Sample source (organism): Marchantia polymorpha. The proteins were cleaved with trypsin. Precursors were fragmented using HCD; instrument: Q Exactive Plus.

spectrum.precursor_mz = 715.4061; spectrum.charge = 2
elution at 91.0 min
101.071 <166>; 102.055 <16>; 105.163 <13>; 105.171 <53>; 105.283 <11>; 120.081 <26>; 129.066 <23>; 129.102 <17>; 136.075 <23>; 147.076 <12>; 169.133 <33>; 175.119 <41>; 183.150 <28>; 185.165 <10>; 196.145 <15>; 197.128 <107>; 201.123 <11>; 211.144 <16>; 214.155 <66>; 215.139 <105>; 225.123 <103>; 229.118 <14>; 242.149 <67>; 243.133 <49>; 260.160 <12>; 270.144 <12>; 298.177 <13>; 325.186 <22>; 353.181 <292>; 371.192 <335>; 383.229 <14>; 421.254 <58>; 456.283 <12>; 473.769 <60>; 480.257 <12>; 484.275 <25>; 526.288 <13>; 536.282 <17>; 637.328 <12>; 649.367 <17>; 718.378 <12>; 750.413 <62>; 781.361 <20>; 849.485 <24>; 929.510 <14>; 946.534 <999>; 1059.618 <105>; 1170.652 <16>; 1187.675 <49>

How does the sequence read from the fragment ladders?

Precursor m/z 715.4061, charge 2+, neutral mass 1428.798 Da.

The y ions, taken from the C-terminus, build up from water plus a proton (19.018):
y1 175.119: +156.101 = R
y3 421.254: +246.135 = perhaps F + V (order unknown)
y4 536.282: +115.028 = D
y5 649.367: +113.085 = L/I
y6 750.413: +101.046 = T
y7 849.485: +99.072 = V
y8 946.534: +97.049 = P
y9 1059.618: +113.084 = L/I
y10 1187.675: +128.057 = Q
Whole peptide (MH+) minus the last y ion: 242.13 = perhaps E + L/I, or K + N (order unknown)

Series: b; read from: N-terminus; start: a proton (1.007):
b2 243.133: +242.126 = perhaps E + L/I, or K + N (order unknown)
b3 371.192: +128.059 = Q
b4 484.275: +113.083 = L/I

Combined: (242.126 Da)QLPVTLD(246.135 Da)R. These steps give only the mass of each gap. Each L may be isoleucine.

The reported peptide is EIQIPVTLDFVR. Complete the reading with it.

EI weighs 242.127, for the gap of 242.126.
FV weighs 246.137, for the gap of 246.135.
The peptide's calculated mass is 1428.798 Da.

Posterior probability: 0.99
Fragment assignments:
* 101.071 = Q immonium
* 102.055 = a(1)
* 120.081 = F immonium
* 169.133 = PV-CO internal
* 175.119 = y(1)
* 183.150 = IP-CO internal
* 197.128 = PV internal
* 201.123 = VT internal
* 211.144 = IP internal
* 214.155 = IQ-CO internal
* 215.139 = a(2)
* 225.123 = b(2)-H2O
* 229.118 = LD internal
* 242.149 = IQ internal
* 243.133 = b(2)
* 298.177 = PVT internal
* 353.181 = b(3)-H2O
* 371.192 = b(3)
* 421.254 = y(3)
* 456.283 = a(4)
* 473.769 = y(8) 2+
* 484.275 = b(4)
* 526.288 = PVTLD internal
* 536.282 = y(4)
* 649.367 = y(5)
* 750.413 = y(6)
* 849.485 = y(7)
* 929.510 = y(8)-NH3
* 946.534 = y(8)
* 1059.618 = y(9)
* 1170.652 = y(10)-NH3
* 1187.675 = y(10)